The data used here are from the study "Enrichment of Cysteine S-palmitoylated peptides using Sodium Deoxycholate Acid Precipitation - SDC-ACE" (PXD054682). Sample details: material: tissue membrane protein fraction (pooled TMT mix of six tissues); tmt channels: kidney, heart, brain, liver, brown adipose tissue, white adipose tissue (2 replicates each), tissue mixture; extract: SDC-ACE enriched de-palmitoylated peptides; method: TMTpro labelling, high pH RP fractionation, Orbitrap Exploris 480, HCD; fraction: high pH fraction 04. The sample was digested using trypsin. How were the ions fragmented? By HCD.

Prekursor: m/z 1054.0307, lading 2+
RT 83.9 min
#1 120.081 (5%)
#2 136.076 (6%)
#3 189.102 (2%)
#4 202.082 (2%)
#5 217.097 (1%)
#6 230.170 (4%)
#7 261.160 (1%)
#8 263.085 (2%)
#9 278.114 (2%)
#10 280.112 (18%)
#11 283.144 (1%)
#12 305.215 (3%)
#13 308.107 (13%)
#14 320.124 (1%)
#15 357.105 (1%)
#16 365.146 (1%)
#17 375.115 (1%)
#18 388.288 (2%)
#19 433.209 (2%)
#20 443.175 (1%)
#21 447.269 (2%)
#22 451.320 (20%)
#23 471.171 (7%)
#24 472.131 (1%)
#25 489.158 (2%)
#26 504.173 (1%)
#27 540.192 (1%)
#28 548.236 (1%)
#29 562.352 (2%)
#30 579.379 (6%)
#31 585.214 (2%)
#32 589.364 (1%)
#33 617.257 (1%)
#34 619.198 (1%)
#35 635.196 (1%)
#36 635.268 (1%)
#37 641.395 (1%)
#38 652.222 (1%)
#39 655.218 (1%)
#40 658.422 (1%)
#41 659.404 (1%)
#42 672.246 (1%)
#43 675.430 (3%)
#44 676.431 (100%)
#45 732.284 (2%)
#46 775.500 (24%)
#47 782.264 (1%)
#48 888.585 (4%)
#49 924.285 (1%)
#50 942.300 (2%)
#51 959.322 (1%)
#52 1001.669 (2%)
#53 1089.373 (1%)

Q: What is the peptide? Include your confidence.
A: C[Carbamidomethyl]FYNSDGDFLIVPQK[TMTpro]
Confidence in the match: 0.99

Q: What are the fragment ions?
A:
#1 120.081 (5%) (imm(F))
#2 136.076 (6%) (imm(Y))
#3 189.102 (2%) (none)
#4 202.082 (2%) (int. NS)
#5 217.097 (1%) (none)
#6 230.170 (4%) (none)
#7 261.160 (1%) (int. FL)
#8 263.085 (2%) (none)
#9 278.114 (2%) (int. YN)
#10 280.112 (18%) (a2)
#11 283.144 (1%) (none)
#12 305.215 (3%) (whole tag)
#13 308.107 (13%) (b2)
#14 320.124 (1%) (int. GDF)
#15 357.105 (1%) (none)
#16 365.146 (1%) (int. YNS)
#17 375.115 (1%) (int. SDGD)
#18 388.288 (2%) (none)
#19 433.209 (2%) (int. GDFL)
#20 443.175 (1%) (a3)
#21 447.269 (2%) (none)
#22 451.320 (20%) (y1)
#23 471.171 (7%) (b3)
#24 472.131 (1%) (none)
#25 489.158 (2%) (none)
#26 504.173 (1%) (none)
#27 540.192 (1%) (none)
#28 548.236 (1%) (none)
#29 562.352 (2%) (y2-NH3)
#30 579.379 (6%) (y2)
#31 585.214 (2%) (b4)
#32 589.364 (1%) (none)
#33 617.257 (1%) (none)
#34 619.198 (1%) (none)
#35 635.196 (1%) (none)
#36 635.268 (1%) (none)
#37 641.395 (1%) (none)
#38 652.222 (1%) (none)
#39 655.218 (1%) (b5-NH3)
#40 658.422 (1%) (y3-H2O)
#41 659.404 (1%) (y3-NH3)
#42 672.246 (1%) (b5)
#43 675.430 (3%) (none)
#44 676.431 (100%) (y3)
#45 732.284 (2%) (none)
#46 775.500 (24%) (y4)
#47 782.264 (1%) (none)
#48 888.585 (4%) (y5)
#49 924.285 (1%) (none)
#50 942.300 (2%) (b8-NH3)
#51 959.322 (1%) (b8)
#52 1001.669 (2%) (y6)
#53 1089.373 (1%) (b9-NH3)

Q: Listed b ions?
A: b2, b3, b4, b5 and b8.

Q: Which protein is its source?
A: Homogentisate 1,2-dioxygenase (Hgd, O09173, Mus musculus), residues 146 to 160.

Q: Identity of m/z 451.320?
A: The identity of the m/z 451.320 peak is y1: the last residue (K), charge 1+.

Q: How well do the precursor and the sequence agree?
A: From the calculated m/z, 1054.0281, an error of +2.5 ppm follows.